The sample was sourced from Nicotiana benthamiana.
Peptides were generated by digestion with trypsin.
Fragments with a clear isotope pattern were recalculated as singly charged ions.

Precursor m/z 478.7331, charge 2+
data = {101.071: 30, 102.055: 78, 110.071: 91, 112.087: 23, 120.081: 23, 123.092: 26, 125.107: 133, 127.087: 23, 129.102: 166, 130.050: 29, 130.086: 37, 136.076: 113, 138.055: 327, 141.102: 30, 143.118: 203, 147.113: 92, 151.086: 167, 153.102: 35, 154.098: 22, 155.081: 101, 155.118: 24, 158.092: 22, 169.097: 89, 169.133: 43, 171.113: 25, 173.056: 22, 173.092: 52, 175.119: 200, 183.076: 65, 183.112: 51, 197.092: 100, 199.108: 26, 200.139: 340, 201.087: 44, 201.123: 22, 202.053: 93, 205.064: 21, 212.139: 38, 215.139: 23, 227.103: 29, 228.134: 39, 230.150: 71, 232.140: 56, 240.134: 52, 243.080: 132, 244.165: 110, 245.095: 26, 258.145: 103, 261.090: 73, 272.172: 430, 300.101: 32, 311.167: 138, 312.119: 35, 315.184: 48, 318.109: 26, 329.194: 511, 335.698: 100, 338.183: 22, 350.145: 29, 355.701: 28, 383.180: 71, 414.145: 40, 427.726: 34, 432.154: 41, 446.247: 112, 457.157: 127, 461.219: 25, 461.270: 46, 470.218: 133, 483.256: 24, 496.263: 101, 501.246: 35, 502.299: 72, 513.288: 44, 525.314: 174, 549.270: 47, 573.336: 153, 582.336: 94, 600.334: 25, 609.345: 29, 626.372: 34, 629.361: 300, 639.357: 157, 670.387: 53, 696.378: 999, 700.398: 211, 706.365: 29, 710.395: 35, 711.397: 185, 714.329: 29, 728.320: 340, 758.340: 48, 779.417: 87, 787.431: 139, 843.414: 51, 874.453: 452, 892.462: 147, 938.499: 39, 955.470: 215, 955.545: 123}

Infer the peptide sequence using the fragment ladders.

Since the precursor at m/z 478.7331 has charge 2+, its neutral mass is 955.452 Da.

We read the y series from the C-terminus, starting from water plus a proton (19.018):
y1 175.119: +156.101 = R
y2 232.140: +57.021 = G
y3 329.194: +97.054 = P
y5 525.314: +196.120 = a gap, perhaps P + V
y6 582.336: +57.022 = G
y7 639.357: +57.021 = G
y8 696.378: +57.021 = G
y9 843.414: +147.036 = M(+15.99)
Last y ion to whole peptide (MH+): 113.04 = A with the terminal +42.01

b-ion series, N-terminus onward, starting at 1.007 (a proton):
b2 261.090: +260.083 = a gap, perhaps E + M
b3 318.109: +57.019 = G
b(n) 432.154: +114.045 = maybe N, or G + G

The steps fix (ac)-AM(ox)GGG(196.120 Da)PGR, where a mass stands for residues that they leave open.

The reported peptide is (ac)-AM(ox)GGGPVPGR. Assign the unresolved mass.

- PV: calculated 196.121, observed 196.120
The whole peptide comes to 955.455 Da, against 955.452 measured.

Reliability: high
Annotation: 175.119 y1, 232.140 y2, 329.194 y3, 525.314 y5, 582.336 y6, 639.357 y7, 696.378 y8, 843.414 y9, 261.090 b2, 318.109 b3, 432.154 b5, 158.092 y1-NH3, 779.417 y9-CH4SO, 197.092 b2-CH4SO, 243.080 b2-H2O, 300.101 b3-H2O, 414.145 b5-H2O, 470.218 parent-NH3(2+), 112.087 imm(R-NH3)